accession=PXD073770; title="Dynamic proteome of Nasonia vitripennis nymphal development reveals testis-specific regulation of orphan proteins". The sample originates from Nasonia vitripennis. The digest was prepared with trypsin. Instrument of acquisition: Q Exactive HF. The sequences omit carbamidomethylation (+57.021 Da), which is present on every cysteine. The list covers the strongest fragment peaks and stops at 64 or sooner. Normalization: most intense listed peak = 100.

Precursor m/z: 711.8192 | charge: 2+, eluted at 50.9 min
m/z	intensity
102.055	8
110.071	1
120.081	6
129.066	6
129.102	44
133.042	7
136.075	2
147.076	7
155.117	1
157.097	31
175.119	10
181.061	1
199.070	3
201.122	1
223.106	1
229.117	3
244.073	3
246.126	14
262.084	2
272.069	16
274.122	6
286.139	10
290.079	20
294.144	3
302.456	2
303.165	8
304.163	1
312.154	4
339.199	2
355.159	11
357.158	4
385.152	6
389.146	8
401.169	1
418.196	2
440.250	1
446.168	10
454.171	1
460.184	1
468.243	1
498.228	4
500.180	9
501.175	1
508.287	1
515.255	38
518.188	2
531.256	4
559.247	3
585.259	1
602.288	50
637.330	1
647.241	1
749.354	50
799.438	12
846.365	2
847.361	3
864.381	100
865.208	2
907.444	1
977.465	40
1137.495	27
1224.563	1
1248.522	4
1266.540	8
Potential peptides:
#1 GVECIDFSPNER (almost certain)
Calculated mass: 1421.6245 Da; Error: -0.5 ppm; Share of listed intensity explained: 84%; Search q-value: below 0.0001; Protein match: Eukaryotic translation initiation factor 3 subunit B (A0A7M7GFP2); Protein positions: 251-262; Observed mass: 1421.624 Da; Residues the ladder does not order: G1-V2, P9-N10
Fragment ions:
102.055	8	E immonium
110.071	1	unassigned
120.081	6	F immonium
129.066	6	unassigned
129.102	44	a2
133.042	7	C(cam) immonium
136.075	2	unassigned
147.076	7	unassigned
155.117	1	unassigned
157.097	31	b2
175.119	10	y1
181.061	1	unassigned
199.070	3	unassigned
201.122	1	internal VE-CO
223.106	1	unassigned
229.117	3	internal VE
244.073	3	unassigned
246.126	14	internal CI-CO
262.084	2	internal EC-CO
272.069	16	internal EC-H2O
274.122	6	internal CI
286.139	10	b3
290.079	20	internal EC
294.144	3	unassigned
302.456	2	unassigned
303.165	8	unassigned
304.163	1	y2
312.154	4	unassigned
339.199	2	unassigned
355.159	11	unassigned
357.158	4	unassigned
385.152	6	unassigned
389.146	8	internal VEC
401.169	1	unassigned
418.196	2	unassigned
440.250	1	unassigned
446.168	10	b4
454.171	1	unassigned
460.184	1	unassigned
468.243	1	unassigned
498.228	4	y4-NH3
500.180	9	unassigned
501.175	1	unassigned
508.287	1	unassigned
515.255	38	y4
518.188	2	internal ECID
531.256	4	a5
559.247	3	b5
585.259	1	y5-NH3
602.288	50	y5
637.330	1	unassigned
647.241	1	unassigned
749.354	50	y6
799.438	12	unassigned
846.365	2	y7-H2O
847.361	3	y7-NH3
864.381	100	y7
865.208	2	unassigned
907.444	1	unassigned
977.465	40	y8
1137.495	27	y9
1224.563	1	unassigned
1248.522	4	b11
1266.540	8	y10